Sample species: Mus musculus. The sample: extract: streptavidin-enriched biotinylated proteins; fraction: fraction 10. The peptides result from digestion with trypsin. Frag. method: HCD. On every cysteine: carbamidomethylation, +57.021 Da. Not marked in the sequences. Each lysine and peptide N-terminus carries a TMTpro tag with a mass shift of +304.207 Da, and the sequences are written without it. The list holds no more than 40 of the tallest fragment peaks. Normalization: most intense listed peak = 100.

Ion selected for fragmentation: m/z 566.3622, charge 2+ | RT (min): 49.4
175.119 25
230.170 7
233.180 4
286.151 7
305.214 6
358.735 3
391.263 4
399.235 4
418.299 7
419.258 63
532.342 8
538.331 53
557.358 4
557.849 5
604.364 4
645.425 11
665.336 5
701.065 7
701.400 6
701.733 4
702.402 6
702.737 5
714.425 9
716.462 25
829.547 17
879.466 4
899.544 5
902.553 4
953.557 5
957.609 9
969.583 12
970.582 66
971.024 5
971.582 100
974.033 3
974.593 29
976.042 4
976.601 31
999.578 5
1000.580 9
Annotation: y1 (175.119) | y2-NH3 (286.151) | intact tag (305.214) | y3-NH3 (399.235) | b1 (418.299) | b2 (532.342) | precursor-H2O²⁺ (557.358) | precursor-NH3²⁺ (557.849) | b3 (645.425) | y6 (714.425) | b4 (716.462) | b5 (829.547) | b6 (957.609)
Hits:
#1 LNLALQR, very strong, 99%
Precursor error: +0.2 ppm; Matched intensity: 23%; Bonds covered: 6 of 6; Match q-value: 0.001; Protein: Guanylate cyclase soluble subunit alpha-1 (Gucy1a1, Q9ERL9); Protein positions: 89-95; Order not shown by the fragments: none